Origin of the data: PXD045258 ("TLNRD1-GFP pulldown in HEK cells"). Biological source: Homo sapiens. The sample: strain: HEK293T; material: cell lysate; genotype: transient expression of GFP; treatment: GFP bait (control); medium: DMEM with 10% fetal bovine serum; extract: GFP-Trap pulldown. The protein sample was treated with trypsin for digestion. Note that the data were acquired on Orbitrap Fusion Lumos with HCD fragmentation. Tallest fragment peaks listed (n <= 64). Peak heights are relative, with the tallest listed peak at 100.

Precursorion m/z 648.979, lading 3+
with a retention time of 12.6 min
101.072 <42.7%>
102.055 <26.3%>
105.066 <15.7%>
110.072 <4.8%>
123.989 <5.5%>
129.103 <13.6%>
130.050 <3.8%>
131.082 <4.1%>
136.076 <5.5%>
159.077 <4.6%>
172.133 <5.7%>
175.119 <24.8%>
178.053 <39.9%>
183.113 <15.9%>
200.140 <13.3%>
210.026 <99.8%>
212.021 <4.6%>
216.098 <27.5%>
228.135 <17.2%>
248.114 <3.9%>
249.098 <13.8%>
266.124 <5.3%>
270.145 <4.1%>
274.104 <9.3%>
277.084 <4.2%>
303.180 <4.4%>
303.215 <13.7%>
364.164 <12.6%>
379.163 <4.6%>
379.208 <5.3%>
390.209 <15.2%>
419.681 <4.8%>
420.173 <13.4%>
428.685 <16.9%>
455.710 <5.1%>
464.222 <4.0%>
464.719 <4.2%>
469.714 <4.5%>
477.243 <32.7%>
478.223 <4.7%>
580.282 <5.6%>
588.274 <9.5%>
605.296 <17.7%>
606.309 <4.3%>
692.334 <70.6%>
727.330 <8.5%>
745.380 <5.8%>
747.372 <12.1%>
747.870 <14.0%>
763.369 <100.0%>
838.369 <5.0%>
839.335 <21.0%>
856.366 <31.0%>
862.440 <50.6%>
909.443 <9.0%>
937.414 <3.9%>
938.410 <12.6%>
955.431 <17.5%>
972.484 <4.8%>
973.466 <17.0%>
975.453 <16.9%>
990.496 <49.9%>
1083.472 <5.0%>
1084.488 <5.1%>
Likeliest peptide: QHLSNM(ox)EVQVASQSSQR
Match probability: 99%
Lower-ranked matches: none found
Modified residues: oxidation on M6 | Formula: C77H129N27O30S | Calculated mass: 1943.9119 Da | Share of listed intensity explained: 69% | Bonds covered: 14 of 16 | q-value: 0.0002 | Protein match: Nucleoprotein TPR (TPR, P12270) | Protein's organism: Homo sapiens | Precursor neutral mass: 1943.915 Da | Order not fixed by the main ion series: Q1-H2, S4-N5
Peak identities:
101.072 <42.7%> [a1]
102.055 <26.3%> [imm. E]
105.066 <15.7%> [?]
110.072 <4.8%> [imm. H]
123.989 <5.5%> [?]
129.103 <13.6%> [?]
130.050 <3.8%> [?]
131.082 <4.1%> [int. AS-CO]
136.076 <5.5%> [?]
159.077 <4.6%> [int. AS]
172.133 <5.7%> [?]
175.119 <24.8%> [y1]
178.053 <39.9%> [?]
183.113 <15.9%> [?]
200.140 <13.3%> [int. VQ-CO]
210.026 <99.8%> [?]
212.021 <4.6%> [?]
216.098 <27.5%> [int. SQ]
228.135 <17.2%> [int. VQ]
248.114 <3.9%> [b2-H2O]
249.098 <13.8%> [b2-NH3]
266.124 <5.3%> [b2]
270.145 <4.1%> [?]
274.104 <9.3%> [?]
277.084 <4.2%> [int. M(ox)E]
303.180 <4.4%> [y2]
303.215 <13.7%> [?]
364.164 <12.6%> [b6^2]
379.163 <4.6%> [?]
379.208 <5.3%> [b3]
390.209 <15.2%> [y3]
419.681 <4.8%> [b7-H2O^2]
420.173 <13.4%> [b7-NH3^2]
428.685 <16.9%> [b7^2]
455.710 <5.1%> [?]
464.222 <4.0%> [?]
464.719 <4.2%> [?]
469.714 <4.5%> [b8-NH3^2]
477.243 <32.7%> [y4]
478.223 <4.7%> [b8^2]
580.282 <5.6%> [b5]
588.274 <9.5%> [y5-NH3]
605.296 <17.7%> [y5]
606.309 <4.3%> [?]
692.334 <70.6%> [y6]
727.330 <8.5%> [b6]
745.380 <5.8%> [?]
747.372 <12.1%> [?]
747.870 <14.0%> [?]
763.369 <100.0%> [y7]
838.369 <5.0%> [?]
839.335 <21.0%> [b7-NH3]
856.366 <31.0%> [b7]
862.440 <50.6%> [y8]
909.443 <9.0%> [?]
937.414 <3.9%> [b8-H2O]
938.410 <12.6%> [b8-NH3]
955.431 <17.5%> [b8]
972.484 <4.8%> [y9-H2O]
973.466 <17.0%> [y9-NH3]
975.453 <16.9%> [?]
990.496 <49.9%> [y9]
1083.472 <5.0%> [?]
1084.488 <5.1%> [?]